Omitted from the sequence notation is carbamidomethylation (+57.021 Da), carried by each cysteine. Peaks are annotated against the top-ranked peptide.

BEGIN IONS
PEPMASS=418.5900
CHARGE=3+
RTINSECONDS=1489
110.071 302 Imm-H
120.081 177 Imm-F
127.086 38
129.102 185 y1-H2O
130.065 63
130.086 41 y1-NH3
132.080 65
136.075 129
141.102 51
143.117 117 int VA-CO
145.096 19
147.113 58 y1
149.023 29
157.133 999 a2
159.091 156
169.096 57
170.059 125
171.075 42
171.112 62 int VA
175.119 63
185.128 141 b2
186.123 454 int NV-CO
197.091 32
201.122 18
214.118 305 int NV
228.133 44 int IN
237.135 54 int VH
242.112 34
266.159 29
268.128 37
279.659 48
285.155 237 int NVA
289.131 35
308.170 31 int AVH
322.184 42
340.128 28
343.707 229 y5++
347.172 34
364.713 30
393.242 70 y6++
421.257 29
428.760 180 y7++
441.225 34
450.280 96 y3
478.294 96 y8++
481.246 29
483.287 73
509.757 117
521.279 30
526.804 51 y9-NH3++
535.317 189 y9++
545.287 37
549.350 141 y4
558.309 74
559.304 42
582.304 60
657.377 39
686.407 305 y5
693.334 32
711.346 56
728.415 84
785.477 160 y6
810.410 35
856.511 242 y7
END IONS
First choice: AINVAVHVFRK, 0.90
Calculated monoisotopic mass: 1252.7404 Da
Mass error: +6.2 ppm
Bonds covered: 8 of 10
Protein match: Transthyretin (TTR, P02766)
Protein positions: 45-55
Protein's organism: Homo sapiens
Measured neutral mass: 1252.748 Da
Order not shown by the fragments: A1-I2, F9-R10

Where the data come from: Sample source (organism): Homo sapiens. Experimental condition: material: urine; clinical group: healthy; extract: protein fraction (ultrafiltration retentate, digested); fraction: fraction 7-9; method: LC-MS/MS, Q Exactive. The spectra were recorded with HCD fragmentation.